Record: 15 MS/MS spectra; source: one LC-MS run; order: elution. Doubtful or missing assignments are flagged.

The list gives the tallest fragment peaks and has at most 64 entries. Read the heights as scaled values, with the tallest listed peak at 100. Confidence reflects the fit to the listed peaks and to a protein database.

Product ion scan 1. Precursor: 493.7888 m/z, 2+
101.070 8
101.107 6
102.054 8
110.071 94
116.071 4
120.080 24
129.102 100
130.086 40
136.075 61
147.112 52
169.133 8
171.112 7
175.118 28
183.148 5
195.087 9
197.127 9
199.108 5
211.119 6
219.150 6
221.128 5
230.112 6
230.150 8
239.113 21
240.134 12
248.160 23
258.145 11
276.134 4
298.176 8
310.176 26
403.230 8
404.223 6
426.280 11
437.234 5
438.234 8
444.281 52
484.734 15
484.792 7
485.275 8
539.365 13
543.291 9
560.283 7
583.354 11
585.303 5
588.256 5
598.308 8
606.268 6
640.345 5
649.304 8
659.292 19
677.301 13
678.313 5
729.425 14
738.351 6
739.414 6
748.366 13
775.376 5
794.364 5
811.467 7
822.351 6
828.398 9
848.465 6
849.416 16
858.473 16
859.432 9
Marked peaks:
y1: 147.112
y2: 248.160
y4: 444.281
y6: 729.425
y7: 858.473
b2: 258.145
b4: 543.291
b5: 640.345
b6: 739.414
y1-H2O: 129.102
y1-NH3: 130.086
b2-H2O: 240.134
a1: 101.107
a2: 230.150
parent-NH3^2+: 485.275
int PVT: 298.176
imm. E: 102.054
Rank 1: KEWVPVTK, probability 99%
Modified residues: none

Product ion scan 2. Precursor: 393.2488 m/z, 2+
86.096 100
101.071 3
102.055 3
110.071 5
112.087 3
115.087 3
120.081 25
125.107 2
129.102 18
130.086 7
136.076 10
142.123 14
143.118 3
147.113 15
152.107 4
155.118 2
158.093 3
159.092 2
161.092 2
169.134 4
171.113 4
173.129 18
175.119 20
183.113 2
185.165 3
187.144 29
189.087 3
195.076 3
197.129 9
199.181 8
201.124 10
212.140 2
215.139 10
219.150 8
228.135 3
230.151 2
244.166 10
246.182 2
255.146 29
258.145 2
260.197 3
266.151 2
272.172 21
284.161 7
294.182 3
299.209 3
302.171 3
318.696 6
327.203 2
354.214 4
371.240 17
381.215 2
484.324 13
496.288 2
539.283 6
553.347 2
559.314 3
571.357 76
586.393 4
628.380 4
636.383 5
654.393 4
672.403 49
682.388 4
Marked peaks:
y1: 175.119
b2: 201.124
b5: 553.347
y1-NH3: 158.093
b2-H2O: 183.113
a2: 173.129
imm. R-NH3: 112.087
Rank 1: TVVPRGR picked at isotope +1, probability 20%; TSIIRVP, probability 5%; something else, probability 75%
Different peptides fit this precursor.

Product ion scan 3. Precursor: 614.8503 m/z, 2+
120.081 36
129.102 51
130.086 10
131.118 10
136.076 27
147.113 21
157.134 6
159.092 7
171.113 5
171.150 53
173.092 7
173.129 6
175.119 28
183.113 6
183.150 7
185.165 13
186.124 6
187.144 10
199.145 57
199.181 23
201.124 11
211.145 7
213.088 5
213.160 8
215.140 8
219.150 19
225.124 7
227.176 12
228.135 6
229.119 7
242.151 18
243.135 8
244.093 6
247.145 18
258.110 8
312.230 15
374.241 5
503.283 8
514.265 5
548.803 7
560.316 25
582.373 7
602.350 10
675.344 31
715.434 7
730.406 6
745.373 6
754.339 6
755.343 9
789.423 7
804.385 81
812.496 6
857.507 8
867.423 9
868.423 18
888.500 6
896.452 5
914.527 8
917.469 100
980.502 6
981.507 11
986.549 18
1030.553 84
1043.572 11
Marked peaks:
y1: 147.113
y3: 374.241
y4: 503.283
y5: 602.350
y6: 715.434
y8: 857.507
y9: 986.549
b2: 242.151
y1-H2O: 129.102
y1-NH3: 130.086
y10-H2O^2+: 548.803
b2-NH3: 225.124
Rank 1: IQEAAIVENLK picked at isotope +1, probability 90%
Modified residues: none

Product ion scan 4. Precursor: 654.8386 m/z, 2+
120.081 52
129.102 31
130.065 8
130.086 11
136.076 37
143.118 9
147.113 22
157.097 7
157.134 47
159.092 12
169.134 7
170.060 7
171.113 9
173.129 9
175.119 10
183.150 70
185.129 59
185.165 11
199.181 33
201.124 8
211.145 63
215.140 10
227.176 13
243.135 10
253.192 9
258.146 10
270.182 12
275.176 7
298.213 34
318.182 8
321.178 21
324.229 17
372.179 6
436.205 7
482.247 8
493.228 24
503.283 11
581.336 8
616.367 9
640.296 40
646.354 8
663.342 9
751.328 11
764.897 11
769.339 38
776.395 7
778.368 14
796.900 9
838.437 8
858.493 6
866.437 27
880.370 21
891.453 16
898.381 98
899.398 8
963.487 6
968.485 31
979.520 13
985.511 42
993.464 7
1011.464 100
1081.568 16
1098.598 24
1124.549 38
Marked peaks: none
Rank 1: no peptide assigned

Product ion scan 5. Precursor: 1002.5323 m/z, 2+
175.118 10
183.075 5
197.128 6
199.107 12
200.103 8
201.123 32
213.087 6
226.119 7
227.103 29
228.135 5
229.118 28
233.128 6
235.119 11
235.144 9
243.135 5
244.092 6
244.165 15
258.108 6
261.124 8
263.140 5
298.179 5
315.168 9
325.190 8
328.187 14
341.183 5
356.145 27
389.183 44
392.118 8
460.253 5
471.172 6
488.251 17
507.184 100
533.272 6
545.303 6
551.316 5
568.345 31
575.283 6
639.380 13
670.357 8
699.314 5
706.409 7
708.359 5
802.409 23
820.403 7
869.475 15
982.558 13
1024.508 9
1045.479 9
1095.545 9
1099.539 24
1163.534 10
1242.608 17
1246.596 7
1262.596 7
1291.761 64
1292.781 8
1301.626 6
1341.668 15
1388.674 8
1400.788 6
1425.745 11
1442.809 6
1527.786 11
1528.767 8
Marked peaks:
y1: 175.118
y8: 820.403
y10: 1024.508
y11: 1095.545
y12: 1242.608
y13: 1341.668
y15: 1527.786
y8-H2O: 802.409
Rank 1: IGAPHSVVFAGFSSEALASR picked at isotope +1, probability 85%; something else, probability 15%
Modified residues: none

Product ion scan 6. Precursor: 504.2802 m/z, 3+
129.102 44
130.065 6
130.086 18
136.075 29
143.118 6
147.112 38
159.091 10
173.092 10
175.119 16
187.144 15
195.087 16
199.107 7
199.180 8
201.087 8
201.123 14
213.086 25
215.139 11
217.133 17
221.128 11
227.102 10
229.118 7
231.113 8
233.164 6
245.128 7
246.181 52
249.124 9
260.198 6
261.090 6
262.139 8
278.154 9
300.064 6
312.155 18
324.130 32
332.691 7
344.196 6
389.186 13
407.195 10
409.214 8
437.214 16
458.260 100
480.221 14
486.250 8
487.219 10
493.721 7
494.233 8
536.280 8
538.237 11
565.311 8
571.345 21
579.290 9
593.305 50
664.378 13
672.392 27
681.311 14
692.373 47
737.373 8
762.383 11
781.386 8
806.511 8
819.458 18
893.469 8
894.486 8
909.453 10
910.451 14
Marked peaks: none
Rank 1: unknown

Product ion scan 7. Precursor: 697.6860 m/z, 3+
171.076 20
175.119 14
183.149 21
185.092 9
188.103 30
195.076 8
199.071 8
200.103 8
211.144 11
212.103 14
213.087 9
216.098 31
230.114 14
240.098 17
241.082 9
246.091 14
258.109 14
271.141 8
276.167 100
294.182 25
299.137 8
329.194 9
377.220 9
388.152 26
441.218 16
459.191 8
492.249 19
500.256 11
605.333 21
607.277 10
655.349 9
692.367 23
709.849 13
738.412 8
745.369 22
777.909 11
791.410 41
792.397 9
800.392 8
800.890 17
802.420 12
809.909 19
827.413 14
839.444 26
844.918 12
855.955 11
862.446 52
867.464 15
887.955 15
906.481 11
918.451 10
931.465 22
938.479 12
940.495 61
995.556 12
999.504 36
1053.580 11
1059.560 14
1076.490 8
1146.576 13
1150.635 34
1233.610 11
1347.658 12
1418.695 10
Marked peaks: none
Rank 1: unknown

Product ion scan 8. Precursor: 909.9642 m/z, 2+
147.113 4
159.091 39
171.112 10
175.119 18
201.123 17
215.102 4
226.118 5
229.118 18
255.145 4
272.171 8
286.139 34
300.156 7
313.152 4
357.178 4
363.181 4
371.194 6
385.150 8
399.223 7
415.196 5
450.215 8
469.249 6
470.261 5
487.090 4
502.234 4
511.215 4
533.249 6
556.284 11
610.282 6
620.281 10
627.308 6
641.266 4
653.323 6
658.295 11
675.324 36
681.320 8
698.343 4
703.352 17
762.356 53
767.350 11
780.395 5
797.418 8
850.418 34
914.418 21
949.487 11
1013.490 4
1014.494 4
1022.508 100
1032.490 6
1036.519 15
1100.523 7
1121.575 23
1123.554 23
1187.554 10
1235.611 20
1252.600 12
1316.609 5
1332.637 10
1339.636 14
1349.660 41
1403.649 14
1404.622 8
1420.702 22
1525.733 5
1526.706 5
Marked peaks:
y1: 175.119
y8: 1022.508
y9: 1121.575
y10: 1235.611
y11: 1349.660
y11^2+: 675.324
b2: 171.112
b5: 470.261
b7: 698.343
b8: 797.418
y11-NH3: 1332.637
b7-NH3: 681.320
b8-NH3: 780.395
int GIQ(deam): 300.156
int IQ(deam)N: 357.178
Rank 1: IGGIQ(deam)NNVYTEGLHFR, probability 50%; something else, probability 50%

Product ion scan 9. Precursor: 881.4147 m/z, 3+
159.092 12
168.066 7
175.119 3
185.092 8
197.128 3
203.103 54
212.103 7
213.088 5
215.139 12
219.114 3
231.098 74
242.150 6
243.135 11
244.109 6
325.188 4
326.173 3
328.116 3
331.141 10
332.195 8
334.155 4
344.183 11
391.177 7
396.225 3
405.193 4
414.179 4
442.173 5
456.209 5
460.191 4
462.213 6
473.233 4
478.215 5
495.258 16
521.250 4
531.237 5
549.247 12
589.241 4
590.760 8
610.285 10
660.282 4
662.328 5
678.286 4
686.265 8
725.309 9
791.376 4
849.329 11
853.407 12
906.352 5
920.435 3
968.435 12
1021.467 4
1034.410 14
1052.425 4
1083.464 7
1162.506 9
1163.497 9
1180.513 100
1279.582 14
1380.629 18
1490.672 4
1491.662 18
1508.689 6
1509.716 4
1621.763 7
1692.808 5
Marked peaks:
y3: 332.195
y4: 495.258
y5: 610.285
y6: 725.309
y7: 853.407
y8: 968.435
y9: 1083.464
y10: 1180.513
y10^2+: 590.760
y11: 1279.582
b2: 231.098
b3: 344.183
b9: 1021.467
y10-H2O: 1162.506
y10-NH3: 1163.497
y13-NH3: 1490.672
b2-H2O: 213.088
b3-H2O: 326.173
a2: 203.103
int VP: 197.128
int EL-CO: 215.139
int FA: 219.114
int EL: 243.135
int GW: 244.109
int PDD: 328.116
int SGW: 331.141
int WF: 334.155
int GWF: 391.177
int WFA: 405.193
int PDDK: 456.209
int GWFA: 462.213
int PDDKDD: 686.265
imm. W: 159.092
Rank 1: TELESGWFAIQ(deam)VVPDDKDDYGQK picked at isotope +1, probability 80%; TELESGWFAIQVVPDDKDDYGQK picked at isotope +2, probability 10%
The 1 Da shift has two readings: isotope or deamidation.

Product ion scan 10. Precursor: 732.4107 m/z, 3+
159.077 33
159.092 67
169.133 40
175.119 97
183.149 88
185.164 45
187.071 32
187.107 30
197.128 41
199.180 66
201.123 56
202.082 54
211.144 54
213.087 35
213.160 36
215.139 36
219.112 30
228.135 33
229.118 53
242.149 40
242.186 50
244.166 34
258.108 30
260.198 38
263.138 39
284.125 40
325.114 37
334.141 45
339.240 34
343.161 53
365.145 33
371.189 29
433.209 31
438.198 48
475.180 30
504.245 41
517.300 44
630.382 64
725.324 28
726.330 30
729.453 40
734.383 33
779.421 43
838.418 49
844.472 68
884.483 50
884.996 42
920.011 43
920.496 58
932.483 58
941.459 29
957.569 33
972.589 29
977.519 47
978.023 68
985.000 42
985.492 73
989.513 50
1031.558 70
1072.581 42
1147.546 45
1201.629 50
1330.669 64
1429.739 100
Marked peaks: none
Rank 1: none found

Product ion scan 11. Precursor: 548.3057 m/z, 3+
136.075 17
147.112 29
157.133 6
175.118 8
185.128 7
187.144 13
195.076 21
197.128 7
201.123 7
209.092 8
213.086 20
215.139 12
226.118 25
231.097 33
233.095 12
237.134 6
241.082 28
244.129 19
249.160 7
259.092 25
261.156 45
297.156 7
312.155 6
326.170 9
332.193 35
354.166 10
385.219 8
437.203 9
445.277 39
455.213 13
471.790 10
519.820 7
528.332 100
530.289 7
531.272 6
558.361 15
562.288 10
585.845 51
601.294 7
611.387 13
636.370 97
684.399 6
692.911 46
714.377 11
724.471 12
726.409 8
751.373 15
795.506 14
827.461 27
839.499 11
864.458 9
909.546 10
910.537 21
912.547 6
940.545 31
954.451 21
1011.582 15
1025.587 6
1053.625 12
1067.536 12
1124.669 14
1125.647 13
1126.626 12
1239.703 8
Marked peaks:
y1: 147.112
y2: 261.156
y3: 332.193
y4: 445.277
y5: 558.361
y9^2+: 528.332
y10^2+: 585.845
y11^2+: 636.370
y12^2+: 692.911
b2: 259.092
y2-NH3: 244.129
y9-NH3^2+: 519.820
y12-NH3^2+: 684.399
b2-H2O: 241.082
b3-H2O: 354.166
b4-H2O: 455.213
b8-H2O: 954.451
b9-H2O: 1067.536
a2: 231.097
int LA-CO: 157.133
int LA: 185.128
int LT-CO: 187.144
int LT-H2O: 197.128
int LT: 215.139
int VRD(me): 385.219
Rank 1: EELTDVRD(me)LILANK, probability 50%; EELTDVR(me)DLILANK, probability 25%; EELTD(me)VRDLILANK, probability 10%; something else, probability 15%
The peaks do not settle the modification site.

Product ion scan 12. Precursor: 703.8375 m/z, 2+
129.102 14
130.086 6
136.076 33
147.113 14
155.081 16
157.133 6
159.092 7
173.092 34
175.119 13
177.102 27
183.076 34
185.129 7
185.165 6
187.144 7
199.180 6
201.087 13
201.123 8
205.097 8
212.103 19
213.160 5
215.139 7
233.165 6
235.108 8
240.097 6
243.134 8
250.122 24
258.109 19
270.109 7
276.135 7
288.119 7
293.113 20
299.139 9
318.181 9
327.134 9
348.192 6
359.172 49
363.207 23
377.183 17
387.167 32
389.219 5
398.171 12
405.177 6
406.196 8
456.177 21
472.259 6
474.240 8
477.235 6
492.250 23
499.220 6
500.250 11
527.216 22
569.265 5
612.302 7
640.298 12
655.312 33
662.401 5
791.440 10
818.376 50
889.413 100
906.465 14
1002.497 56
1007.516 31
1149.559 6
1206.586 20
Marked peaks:
y1: 147.113
y2: 250.122
y3: 363.207
y4: 492.250
y5: 655.312
y6: 818.376
y7: 889.413
y8: 1002.497
y9: 1149.559
y10: 1206.586
b2: 201.087
b3: 258.109
b4: 405.177
y1-H2O: 129.102
y1-NH3: 130.086
y4-H2O: 474.240
b2-H2O: 183.076
b3-H2O: 240.097
b4-H2O: 387.167
b5-H2O: 500.250
a2: 173.092
a4: 377.183
int LA-CO: 157.133
int GF-CO: 177.102
int LA: 185.129
int GF: 205.097
int EI-CO: 215.139
int AY: 235.108
int EI: 243.134
int AGF: 276.135
int YE: 293.113
int YY-CO: 299.139
int GFL: 318.181
int YY: 327.134
int LAY: 348.192
int AGFL: 389.219
int AYY: 398.171
int YEI: 406.196
int YYE: 456.177
int AYYE: 527.216
int YYEI: 569.265
imm. Y: 136.076
Rank 1: EAGFLAYYEICK, probability 99%
Modified residues: none

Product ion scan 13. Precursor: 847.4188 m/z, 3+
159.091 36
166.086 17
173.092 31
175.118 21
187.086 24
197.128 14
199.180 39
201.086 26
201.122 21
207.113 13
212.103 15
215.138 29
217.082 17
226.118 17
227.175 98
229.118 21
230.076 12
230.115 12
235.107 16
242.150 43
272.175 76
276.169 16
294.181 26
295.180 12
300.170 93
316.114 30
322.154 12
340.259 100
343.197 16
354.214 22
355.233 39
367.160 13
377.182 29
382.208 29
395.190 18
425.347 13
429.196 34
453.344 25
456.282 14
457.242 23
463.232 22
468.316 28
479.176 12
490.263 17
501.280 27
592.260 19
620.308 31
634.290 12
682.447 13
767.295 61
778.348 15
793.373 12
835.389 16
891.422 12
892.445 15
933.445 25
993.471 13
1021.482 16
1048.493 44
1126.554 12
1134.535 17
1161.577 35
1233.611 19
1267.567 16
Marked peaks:
y2: 294.181
y3: 457.242
y4: 620.308
b2: 276.169
b5: 501.280
b4-NH3^2+: 207.113
Rank 1: FKGPAPPGDGN(deam)PDIIEEAIYYFK picked at isotope +1, probability 55%; something else, probability 45%

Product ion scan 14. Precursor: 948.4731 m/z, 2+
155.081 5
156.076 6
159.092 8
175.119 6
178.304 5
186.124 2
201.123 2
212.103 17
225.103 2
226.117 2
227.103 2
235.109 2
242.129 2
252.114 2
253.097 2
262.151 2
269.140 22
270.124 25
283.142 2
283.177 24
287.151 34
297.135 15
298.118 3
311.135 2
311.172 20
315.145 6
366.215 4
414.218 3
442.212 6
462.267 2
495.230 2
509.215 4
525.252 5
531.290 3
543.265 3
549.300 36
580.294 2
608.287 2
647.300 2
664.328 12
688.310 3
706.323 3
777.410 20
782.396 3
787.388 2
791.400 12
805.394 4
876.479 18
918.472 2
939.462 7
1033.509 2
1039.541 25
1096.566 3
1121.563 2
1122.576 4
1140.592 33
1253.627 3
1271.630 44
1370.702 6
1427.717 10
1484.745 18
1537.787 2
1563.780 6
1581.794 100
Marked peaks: none
Rank 1: none found

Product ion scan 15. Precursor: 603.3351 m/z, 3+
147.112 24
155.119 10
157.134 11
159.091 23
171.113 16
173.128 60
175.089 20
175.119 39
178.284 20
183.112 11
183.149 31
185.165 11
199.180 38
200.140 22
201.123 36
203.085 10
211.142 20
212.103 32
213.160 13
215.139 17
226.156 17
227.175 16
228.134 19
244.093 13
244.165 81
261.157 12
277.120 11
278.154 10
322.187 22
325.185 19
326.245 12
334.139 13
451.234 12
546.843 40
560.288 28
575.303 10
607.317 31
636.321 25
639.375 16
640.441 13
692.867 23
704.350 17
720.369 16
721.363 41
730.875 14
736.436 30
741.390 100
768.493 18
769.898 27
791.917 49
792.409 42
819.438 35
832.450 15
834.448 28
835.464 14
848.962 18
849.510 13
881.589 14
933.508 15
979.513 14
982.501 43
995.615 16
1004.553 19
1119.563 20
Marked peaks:
y1: 175.119
y2: 322.187
y3: 451.234
y5: 607.317
y6: 721.363
y7: 834.448
y8: 933.508
b2: 201.123
b2-H2O: 183.112
a2: 173.128
int GLG: 228.134
int GEF: 334.139
Rank 1: TVGLGEFIGVLNGVEFR picked at isotope +1, probability 99%
Modified residues: none

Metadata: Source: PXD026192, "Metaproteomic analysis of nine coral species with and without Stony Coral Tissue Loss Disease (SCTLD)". Conditions of this sample: organism: Meandrina meandrites; material: coral nubbin (tissue with skeleton). Cleaved with trypsin. The mass spectrometer was Orbitrap Fusion Lumos.